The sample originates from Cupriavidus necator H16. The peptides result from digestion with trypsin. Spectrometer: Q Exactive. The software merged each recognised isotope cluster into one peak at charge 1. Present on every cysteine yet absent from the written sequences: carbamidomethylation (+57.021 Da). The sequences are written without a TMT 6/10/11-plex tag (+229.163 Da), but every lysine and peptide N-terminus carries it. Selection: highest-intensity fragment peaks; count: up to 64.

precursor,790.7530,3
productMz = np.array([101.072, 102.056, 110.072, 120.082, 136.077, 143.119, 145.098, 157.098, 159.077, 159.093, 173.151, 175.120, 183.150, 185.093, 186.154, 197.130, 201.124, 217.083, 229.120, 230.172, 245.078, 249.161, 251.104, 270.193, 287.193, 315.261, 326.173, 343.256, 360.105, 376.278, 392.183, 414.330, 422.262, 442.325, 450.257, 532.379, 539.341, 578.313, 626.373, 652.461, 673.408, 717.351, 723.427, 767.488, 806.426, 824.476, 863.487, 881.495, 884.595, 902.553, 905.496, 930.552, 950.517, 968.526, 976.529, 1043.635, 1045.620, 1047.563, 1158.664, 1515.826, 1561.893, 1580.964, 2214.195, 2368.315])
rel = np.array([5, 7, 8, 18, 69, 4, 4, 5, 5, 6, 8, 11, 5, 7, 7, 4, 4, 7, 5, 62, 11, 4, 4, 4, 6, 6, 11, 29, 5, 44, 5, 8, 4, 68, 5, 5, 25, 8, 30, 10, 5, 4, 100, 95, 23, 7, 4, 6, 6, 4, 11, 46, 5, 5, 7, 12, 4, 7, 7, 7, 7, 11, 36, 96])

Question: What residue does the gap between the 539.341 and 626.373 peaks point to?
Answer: The residue matching the gap of 87.032 is serine (S), residue mass 87.032.

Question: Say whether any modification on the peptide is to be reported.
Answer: Nope.

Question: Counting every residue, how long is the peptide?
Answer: A total of 17 residues.

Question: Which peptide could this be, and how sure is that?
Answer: LVPLDYIDEDSGTPSYK - 99%

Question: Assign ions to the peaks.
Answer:
imm(E): 102.06
imm(Y): 136.08
internal PS-CO: 157.10
internal GT: 159.08
internal PS: 185.09
internal VP: 197.13
internal LD-CO: 201.12
internal DE-CO: 217.08
internal LD: 229.12
whole tag: 230.17
internal DE: 245.08
internal SY: 251.10
a1: 315.26
internal PLD: 326.17
b1: 343.26
internal DED: 360.11
y1: 376.28
internal LDY: 392.18
a2: 414.33
b2: 442.33
y2: 539.34
y3: 626.37
b4: 652.46
internal PLDYID: 717.35
y4: 723.43
b5: 767.49
y5: 824.48
y6-H2O: 863.49
y6: 881.50
a6: 902.55
b6: 930.55
y7-H2O: 950.52
y7: 968.53
b7: 1043.64
b8: 1158.66

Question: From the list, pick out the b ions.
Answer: b1, b2, b4, b5, b6, b7 and b8.

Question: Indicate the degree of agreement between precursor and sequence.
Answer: theoretical_mz=790.7542; error=-1.5 ppm.

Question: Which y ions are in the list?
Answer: y1, y2, y3, y4, y5, y6 and y7.

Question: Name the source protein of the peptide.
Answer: FdhF/YdeP family oxidoreductase (cbbB, Q0K1F2), residues 729 to 745.